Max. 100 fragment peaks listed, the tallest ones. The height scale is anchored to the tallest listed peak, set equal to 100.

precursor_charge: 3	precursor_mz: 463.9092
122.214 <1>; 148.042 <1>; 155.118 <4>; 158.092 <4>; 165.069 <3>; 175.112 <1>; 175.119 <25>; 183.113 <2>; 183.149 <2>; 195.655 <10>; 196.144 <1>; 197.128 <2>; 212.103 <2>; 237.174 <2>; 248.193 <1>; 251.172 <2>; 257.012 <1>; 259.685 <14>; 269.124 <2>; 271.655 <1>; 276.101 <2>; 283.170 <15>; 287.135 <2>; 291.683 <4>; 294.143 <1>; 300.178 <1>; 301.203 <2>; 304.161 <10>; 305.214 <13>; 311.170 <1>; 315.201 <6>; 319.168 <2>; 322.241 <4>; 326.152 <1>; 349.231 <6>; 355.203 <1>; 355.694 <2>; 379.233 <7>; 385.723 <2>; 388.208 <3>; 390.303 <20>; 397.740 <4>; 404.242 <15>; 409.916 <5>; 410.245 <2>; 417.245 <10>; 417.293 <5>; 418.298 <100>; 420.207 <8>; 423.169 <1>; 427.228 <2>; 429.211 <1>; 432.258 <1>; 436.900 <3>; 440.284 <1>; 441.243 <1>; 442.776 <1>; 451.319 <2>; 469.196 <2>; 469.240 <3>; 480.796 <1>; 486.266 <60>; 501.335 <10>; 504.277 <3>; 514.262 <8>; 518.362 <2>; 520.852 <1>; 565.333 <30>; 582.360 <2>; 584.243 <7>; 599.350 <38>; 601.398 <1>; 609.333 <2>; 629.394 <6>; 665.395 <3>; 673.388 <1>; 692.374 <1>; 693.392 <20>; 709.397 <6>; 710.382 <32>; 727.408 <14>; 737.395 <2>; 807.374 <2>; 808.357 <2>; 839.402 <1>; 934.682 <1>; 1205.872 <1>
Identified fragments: 175.119 y1; 304.161 y2; 417.245 y3; 584.243 y4; 418.298 b1; 565.333 b2; 693.392 b3; 158.092 y1-NH3; 287.135 y2-NH3; 486.266 y4-H3PO4; 599.350 y5-H3PO4; 300.178 y5-H3PO4++; 727.408 y6-H3PO4; 807.374 y6-H2O; 808.357 y6-NH3; 501.335 b2-CH4SO; 629.394 b3-CH4SO; 390.303 a1; 665.395 a3; 276.101 internal-M(+15.99)Q; 305.214 cleaved tag
Best hit: (+304.21)-IM(+15.99)QLS(+79.97)LER
How sure: near certain
Elemental formula: C50[13C]7H102N13[15N]2O20PS | Calculated monoisotopic mass: 1388.7059 Da | From protein: Angiomotin-like protein 1 (AMOTL1, Q8IY63) | Position in protein: 265-272 | Taxon: Homo sapiens | Measured neutral mass: 1388.706 Da | Order not shown by the fragments: none

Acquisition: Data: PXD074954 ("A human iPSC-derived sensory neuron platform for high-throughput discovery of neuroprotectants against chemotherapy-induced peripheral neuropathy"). Origin (species): Homo sapiens. Sample details: run type: fraction series; extract: Fe-NTA phosphopeptide enrichment; fraction: 16. The proteins had been digested by trypsin. Mass spectrometer Orbitrap Ascend, fragmentation HCD.